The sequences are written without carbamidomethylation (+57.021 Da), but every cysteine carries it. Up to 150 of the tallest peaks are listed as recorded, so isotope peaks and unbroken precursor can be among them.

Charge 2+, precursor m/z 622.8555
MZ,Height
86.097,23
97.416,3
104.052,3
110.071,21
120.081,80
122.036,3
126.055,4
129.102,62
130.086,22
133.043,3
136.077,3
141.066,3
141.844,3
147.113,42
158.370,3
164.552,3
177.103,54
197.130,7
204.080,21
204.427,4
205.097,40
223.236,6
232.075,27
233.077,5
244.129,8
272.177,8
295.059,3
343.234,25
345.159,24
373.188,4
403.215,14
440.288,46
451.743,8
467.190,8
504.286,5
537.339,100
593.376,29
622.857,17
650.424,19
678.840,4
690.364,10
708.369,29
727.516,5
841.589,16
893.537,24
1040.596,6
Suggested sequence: GFFDKLPPPVK
Certainty: 99%
Competing matches: none
PTMs: none | Molecular formula: C62H93N13O14 | Error: -0.0 ppm | Explained intensity: 75% | Cleavages seen: 8 of 10 | Measured neutral mass: 1243.696 Da
Fragment matches: y1 = 147.113, y3 = 343.234, y4 = 440.288, y5 = 537.339, y6 = 650.424, y8 = 893.537, y9 = 1040.596, b2 = 205.097, b4 = 467.190, b6 = 708.369, b7++ = 403.215, b8++ = 451.743, y1-H2O = 129.102, y1-NH3 = 130.086, b6-H2O = 690.364, a2 = 177.103, precursor++ = 622.857, internal PV = 197.130, internal DK = 244.129, Imm-L/I = 86.097, Imm-F = 120.081

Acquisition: Organism(s): Nitrososphaera viennensis EN76. The study examines how the soil ammonia-oxidizing archaeon Nitrososphaera viennensis responds to copper limitation induced by the chelator TETA. Transcriptomics compared copper-limited and copper-replete cultures. Proteomics covered only two copper-limited cultures harvested on day 13, with no control proteomes. Sample conditions: strain: EN76; material: cells; treatment: copper limitation (TETA chelator); time: 13 days; extract: TRIzol protein extract. Digestion enzyme: trypsin. Acquisition was done on Q Exactive Plus. Fragment peaks have been charge-reduced to 1+ wherever their charge could be determined.